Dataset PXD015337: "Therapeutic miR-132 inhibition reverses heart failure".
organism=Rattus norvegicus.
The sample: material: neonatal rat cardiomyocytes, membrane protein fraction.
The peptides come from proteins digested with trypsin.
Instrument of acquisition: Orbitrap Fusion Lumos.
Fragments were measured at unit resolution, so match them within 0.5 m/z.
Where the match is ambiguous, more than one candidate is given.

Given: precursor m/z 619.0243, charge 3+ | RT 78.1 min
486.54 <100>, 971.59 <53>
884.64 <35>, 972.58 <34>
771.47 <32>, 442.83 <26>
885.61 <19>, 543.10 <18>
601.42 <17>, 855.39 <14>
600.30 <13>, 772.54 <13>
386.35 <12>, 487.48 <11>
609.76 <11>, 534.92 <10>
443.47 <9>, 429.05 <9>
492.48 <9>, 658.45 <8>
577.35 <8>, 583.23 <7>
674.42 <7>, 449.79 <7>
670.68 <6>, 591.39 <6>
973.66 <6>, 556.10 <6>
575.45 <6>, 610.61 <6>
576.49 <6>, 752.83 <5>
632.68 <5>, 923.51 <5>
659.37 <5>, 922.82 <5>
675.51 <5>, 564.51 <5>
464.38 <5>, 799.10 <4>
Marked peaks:
y8++: 486.54
y8: 971.59
b8: 884.64
y8 iso1: 972.58
b7: 771.47
b8++: 442.83
b8 iso1: 885.61
y9++: 543.10
b15++: 855.39
b7 iso1: 772.54
b7++: 386.35
b6: 658.45
y5: 674.42
b11++: 591.39
b10++: 556.10
y4: 575.45
Putative peptide: TKTDVIILPEAVEWIK
Match probability: 90%
Other contenders: -
Elemental formula: C87H143N19O25
Monoisotopic mass: 1854.0503 Da
Bond coverage: 7 of 15
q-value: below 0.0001
Organism: Rattus norvegicus
Neutral mass: 1854.051 Da
Residues whose order the peaks leave open: T1-I6, P9-E10, E13-I15